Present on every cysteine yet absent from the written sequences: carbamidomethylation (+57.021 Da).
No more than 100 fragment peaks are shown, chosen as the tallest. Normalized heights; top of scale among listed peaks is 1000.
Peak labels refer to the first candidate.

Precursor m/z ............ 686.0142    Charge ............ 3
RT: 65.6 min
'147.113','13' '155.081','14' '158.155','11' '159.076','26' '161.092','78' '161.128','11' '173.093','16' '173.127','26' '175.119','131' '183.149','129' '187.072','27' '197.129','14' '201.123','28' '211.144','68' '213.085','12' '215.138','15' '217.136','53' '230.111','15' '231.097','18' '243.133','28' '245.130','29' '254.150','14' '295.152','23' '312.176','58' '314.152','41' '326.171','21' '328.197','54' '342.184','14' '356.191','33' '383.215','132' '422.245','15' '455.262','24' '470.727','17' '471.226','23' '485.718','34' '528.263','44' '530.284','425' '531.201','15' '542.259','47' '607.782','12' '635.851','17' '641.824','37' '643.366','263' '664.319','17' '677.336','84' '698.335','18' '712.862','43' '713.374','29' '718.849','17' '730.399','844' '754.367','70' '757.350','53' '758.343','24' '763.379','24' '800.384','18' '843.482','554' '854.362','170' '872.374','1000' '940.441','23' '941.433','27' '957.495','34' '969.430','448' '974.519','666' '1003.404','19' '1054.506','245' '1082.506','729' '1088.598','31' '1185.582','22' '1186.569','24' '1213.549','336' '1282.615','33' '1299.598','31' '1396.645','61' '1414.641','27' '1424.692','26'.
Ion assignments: y1 at 175.119, y2 at 312.176, y3 at 383.215, y4 at 530.284, y5 at 643.366, y6 at 730.399, y7 at 843.482, y7++ at 422.245, y8 at 974.519, b2 at 187.072, b7 at 757.350, b8 at 872.374, b9 at 969.430, b10 at 1082.506, b11 at 1213.549, y2-NH3 at 295.152, y6-NH3 at 713.374, y8-NH3 at 957.495, b8-H2O at 854.362, b13-NH3 at 1396.645, b13-H2O++ at 698.335, a2 at 159.076, a9 at 941.433, internal LS-CO at 173.127, internal PI-CO at 183.149, internal LS at 201.123, internal PI at 211.144, internal DP at 213.085, internal IM-CO at 217.136, internal IM at 245.130, internal DPI at 326.171, internal PIM at 342.184
Call: GEGEREVDPIMLSIFAHR (high, 99%)
Elemental formula: C89H142N26O28S
Monoisotopic mass: 2055.0208 Da
Matched intensity: 82%
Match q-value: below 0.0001
Protein: 5-oxoprolinase (SMACR_03136, A0A8S8ZXX1)

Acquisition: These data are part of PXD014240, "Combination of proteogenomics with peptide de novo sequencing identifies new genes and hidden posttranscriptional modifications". Sample organism: Sordaria macrospora. Sample conditions: strain: R19027 (wild type); genotype: wild type; genome: PRJNA391581; material: mycelium; time: 7 days; medium: BMM liquid medium; method: trypsin digestion, pH 8. Digestion protease: trypsin.